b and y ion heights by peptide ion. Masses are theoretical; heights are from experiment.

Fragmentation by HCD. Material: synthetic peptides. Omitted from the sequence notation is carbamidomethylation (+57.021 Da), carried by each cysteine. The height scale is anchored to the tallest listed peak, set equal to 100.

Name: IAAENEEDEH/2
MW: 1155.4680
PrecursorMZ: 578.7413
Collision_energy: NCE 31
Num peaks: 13
156.077 100 y1
185.128 79 b2
256.166 14 b3
285.119 16 y2
400.146 17 y3
486.681 7 y8²⁺
529.189 18 y4
628.294 9 b6
658.231 12 y5
772.274 46 y6
901.317 23 y7
972.354 82 y8
1043.391 48 y9

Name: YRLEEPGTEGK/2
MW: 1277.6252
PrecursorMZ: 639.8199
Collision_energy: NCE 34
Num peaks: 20
147.113 32 y1
204.134 100 y2
320.172 14 b2
333.177 20 y3
394.701 1 b6²⁺
423.211 4 b7²⁺
433.256 5 b3
434.225 11 y4
473.735 7 b8²⁺
491.246 8 y5
562.298 30 b4
588.299 54 y6
691.341 100 b5
717.341 6 y7
788.394 5 b6
845.415 31 b7
946.463 28 b8
959.468 11 y9
1075.505 63 b9
1132.527 34 b10

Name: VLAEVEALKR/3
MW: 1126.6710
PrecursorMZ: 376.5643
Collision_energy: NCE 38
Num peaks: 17
175.119 100 y1
208.653 2 y3²⁺
213.160 17 b2
244.171 7 y4²⁺
284.197 2 b3
303.214 26 y2
308.692 7 y5²⁺
358.227 10 y6²⁺
413.239 3 b4
416.298 28 y3
422.748 2 y7²⁺
458.267 2 y8²⁺
487.335 95 y4
616.378 100 y5
715.446 61 y6
844.489 20 y7
915.526 11 y8